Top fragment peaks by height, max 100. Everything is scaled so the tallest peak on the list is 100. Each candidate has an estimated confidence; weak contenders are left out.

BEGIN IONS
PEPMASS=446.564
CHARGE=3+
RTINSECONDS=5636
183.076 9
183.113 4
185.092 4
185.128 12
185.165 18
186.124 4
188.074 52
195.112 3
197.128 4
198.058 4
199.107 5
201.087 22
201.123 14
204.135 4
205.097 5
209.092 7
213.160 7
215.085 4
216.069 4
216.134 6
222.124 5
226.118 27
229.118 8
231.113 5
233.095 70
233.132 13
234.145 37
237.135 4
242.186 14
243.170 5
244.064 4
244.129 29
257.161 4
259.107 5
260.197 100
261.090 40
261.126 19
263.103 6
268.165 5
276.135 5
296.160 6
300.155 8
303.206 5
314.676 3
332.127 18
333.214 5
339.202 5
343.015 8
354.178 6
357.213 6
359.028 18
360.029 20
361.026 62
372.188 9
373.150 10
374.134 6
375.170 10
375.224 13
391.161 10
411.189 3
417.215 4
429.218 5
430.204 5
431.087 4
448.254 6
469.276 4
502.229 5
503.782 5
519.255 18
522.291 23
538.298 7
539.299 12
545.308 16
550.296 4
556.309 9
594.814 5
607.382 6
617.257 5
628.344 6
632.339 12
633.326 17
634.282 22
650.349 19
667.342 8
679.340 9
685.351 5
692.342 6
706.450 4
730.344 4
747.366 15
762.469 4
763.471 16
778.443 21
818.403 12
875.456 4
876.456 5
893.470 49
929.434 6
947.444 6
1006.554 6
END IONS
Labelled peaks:
  260.197 y2
  375.224 y3
  522.291 y4
  650.349 y5
  778.443 y6
  893.470 y7
  1006.554 y8
  503.782 y8 2+
  539.299 y9 2+
  261.090 b2
  332.127 b3
  242.186 y2-H2O
  243.170 y2-NH3
  357.213 y3-H2O
  632.339 y5-H2O
  633.326 y5-NH3
  875.456 y7-H2O
  594.814 y10-H2O 2+
  233.095 a2
  300.155 AID internal
  372.188 DKQ internal
  391.161 QFD internal
  519.255 DKQF internal
Putative IDs:
#1 MEAIDKQFDLK - very high, 99%
Backbone bonds with an ion: 8 of 10; Species: Chlorobaculum tepidum

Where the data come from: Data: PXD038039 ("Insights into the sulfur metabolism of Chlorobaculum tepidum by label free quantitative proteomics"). Source organism: Chlorobaculum tepidum TLS. Conditions of this sample: material: whole cell lysate; time: 20 hours post incubation. Proteins were digested with trypsin. Frag. method: HCD.